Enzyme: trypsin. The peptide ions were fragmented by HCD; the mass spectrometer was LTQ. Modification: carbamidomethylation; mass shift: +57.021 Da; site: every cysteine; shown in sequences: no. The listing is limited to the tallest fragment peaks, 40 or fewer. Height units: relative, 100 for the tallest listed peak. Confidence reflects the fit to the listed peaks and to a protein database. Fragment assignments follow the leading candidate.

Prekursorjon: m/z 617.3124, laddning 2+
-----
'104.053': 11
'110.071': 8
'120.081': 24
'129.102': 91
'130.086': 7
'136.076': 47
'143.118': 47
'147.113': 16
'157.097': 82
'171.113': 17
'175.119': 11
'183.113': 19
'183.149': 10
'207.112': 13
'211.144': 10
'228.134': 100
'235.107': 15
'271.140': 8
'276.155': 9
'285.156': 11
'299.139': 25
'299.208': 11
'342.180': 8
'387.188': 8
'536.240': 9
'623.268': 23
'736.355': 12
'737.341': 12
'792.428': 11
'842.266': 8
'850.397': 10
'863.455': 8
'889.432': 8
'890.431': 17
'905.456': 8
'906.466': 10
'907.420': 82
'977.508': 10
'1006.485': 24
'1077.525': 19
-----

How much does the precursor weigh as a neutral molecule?
(m/z − 1.00728) × 2 = 1232.610 Da.

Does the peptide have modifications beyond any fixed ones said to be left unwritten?
None.

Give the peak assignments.
147.113 -> y1 +K, 276.155 -> y2 +E, 536.240 -> y4 +ME, 623.268 -> y5 +S, 736.355 -> y6 +L, 850.397 -> y7 +N, 907.420 -> y8 +G, 1006.485 -> y9 +V, 1077.525 -> y10 +A, 157.097 -> b2 +GV, 228.134 -> b3 +A, 130.086 -> y1-NH3, 387.188 -> y3-H2O, 129.102 -> a2, 143.118 -> internal-VA-CO, 171.113 -> internal-VA, 271.140 -> internal-VGN, 285.156 -> internal-GNL, 342.180 -> internal-AVGN, 104.053 -> imm(M)

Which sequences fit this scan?
GVAVGNLSMEEK
Confidence in the match: 0.99

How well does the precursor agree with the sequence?
The theoretical value, m/z 617.3108, yields a relative error of +2.6 ppm.

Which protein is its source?
Large ribosomal subunit protein uL1z (RPL10AA, Q8VZB9), residues 165 to 176 (not unique: other genes encoding it, 2).